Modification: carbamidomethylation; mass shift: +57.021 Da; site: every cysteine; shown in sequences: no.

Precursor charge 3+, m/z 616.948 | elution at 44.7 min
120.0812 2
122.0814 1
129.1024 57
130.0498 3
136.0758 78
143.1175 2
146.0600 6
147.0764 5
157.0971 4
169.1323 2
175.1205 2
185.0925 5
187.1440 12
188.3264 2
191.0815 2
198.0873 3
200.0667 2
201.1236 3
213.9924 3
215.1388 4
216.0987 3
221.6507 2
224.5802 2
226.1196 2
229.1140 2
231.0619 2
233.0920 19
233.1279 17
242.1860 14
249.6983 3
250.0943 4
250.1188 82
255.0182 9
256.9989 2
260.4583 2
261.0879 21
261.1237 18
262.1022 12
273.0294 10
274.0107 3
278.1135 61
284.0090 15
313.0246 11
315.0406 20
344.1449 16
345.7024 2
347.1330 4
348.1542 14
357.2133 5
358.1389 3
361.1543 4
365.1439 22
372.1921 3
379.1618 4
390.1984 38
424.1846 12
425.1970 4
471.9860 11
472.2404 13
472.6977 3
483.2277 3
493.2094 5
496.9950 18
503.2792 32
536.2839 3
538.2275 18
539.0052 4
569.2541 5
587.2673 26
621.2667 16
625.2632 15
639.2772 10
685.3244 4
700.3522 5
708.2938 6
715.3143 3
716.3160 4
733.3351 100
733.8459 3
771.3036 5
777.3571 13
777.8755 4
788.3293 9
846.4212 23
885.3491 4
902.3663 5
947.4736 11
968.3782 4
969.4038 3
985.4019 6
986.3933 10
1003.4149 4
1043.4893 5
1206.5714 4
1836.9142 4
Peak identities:
| m/z | ion |
|---|---|
| 147.0764 | y1+ +Q |
| 262.1022 | y2+ +D |
| 390.1984 | y3+ +K |
| 503.2792 | y4+ +L |
| 733.3351 | y6+ +DD |
| 846.4212 | y7+ +I |
| 947.4736 | y8+ +T |
| 278.1135 | b2+ +NY |
| 365.1439 | b3+ +S |
| 625.2632 | b5+ +PY |
| 788.3293 | b6+ +Y |
| 902.3663 | b7+ +N |
| 1003.4149 | b8+ +T |
| 130.0498 | y1-NH3+ |
| 372.1921 | y3-H2O+ |
| 716.3160 | y6-NH3+ |
| 1043.4893 | y9-H2O+ |
| 1206.5714 | y10-H2O+ |
| 685.3244 | y11-H2O++ |
| 733.8459 | y12-H2O++ |
| 777.3571 | y13-H2O++ |
| 261.0879 | b2-NH3+ |
| 347.1330 | b3-H2O+ |
| 771.3036 | b6-NH3+ |
| 885.3491 | b7-NH3+ |
| 985.4019 | b8-H2O+ |
| 986.3933 | b8-NH3+ |
| 250.1188 | a2+ |
| 157.0971 | internal-SP-CO |
| 185.0925 | internal-SP |
| 187.1440 | internal-TI-CO |
| 198.0873 | internal-NT-H2O |
| 215.1388 | internal-TI |
| 216.0987 | internal-NT |
| 231.0619 | internal-DD |
| 233.1279 | internal-PY-CO |
| 242.1860 | internal-LK |
| 261.1237 | internal-PY |
| 344.1449 | internal-IDD |
| 348.1542 | internal-YSP |
| 357.2133 | internal-DLK |
| 379.1618 | internal-YNT |
| 424.1846 | internal-PYY |
| 472.2404 | internal-DDLK |
| 538.2275 | internal-PYYN |
| 639.2772 | internal-PYYNT |
| 136.0758 | imm Y |
Interpretation: NYSPYYNTIDDLKDQ 0.99
Mods: none
Theoretical neutral mass: 1847.8214 Da
Share of listed intensity explained: 70%
Protein match: Keratin, type I cytoskeletal 9 (KRT9, P35527)
Residues whose order the peaks leave open: N1-Y2, P4-Y5

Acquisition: Sample from Homo sapiens. Method used for fragmentation: HCD.